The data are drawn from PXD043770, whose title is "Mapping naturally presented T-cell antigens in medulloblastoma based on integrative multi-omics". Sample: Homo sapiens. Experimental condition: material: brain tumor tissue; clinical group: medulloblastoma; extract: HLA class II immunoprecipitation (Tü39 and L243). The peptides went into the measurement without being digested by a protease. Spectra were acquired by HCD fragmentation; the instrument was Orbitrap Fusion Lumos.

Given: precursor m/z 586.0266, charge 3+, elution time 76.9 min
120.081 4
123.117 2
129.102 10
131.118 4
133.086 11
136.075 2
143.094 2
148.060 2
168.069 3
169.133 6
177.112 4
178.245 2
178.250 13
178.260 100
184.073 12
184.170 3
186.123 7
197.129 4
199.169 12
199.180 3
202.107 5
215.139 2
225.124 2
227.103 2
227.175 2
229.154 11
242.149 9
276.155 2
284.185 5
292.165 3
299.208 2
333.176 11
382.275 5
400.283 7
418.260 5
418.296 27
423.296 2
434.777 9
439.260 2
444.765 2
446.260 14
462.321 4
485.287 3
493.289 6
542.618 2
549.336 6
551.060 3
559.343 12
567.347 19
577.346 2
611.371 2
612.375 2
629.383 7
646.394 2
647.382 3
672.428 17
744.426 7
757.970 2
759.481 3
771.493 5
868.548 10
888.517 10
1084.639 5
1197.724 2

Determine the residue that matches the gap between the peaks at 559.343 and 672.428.
A difference of 113.085 is observed; it matches leucine or isoleucine (L/I), residue mass 113.084.

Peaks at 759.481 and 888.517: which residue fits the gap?
The interval measures 129.036 and matches glutamate (E), residue mass 129.043.

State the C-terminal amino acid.
E, that is, glutamate.

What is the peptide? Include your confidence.
LQYKLLEPVLLLGKE, probability 0.99

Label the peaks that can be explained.
- 148.060: y1
- 276.155: y2
- 333.176: y3
- 446.260: y4
- 559.343: y5
- 672.428: y6
- 771.493: y7
- 868.548: y8
- 434.777: y8 2+
- 242.149: b2
- 646.394: b5
- 759.481: b6
- 888.517: b7
- 444.765: b7 2+
- 493.289: b8 2+
- 1084.639: b9
- 1197.724: b10
- 225.124: b2-NH3
- 299.208: internal LGK
- 423.296: internal PVLL
- 136.075: Y immonium

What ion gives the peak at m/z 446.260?
m/z 446.260 is identified as y4, representing the last 4 residues (LGKE), charge 1+.

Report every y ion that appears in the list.
y1, y2, y3, y4, y5, y6, y7 and y8.

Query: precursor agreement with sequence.
Calculated m/z: 586.0255; error: +1.9 ppm.

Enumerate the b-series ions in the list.
b2, b5, b6, b7, b8, b9 and b10.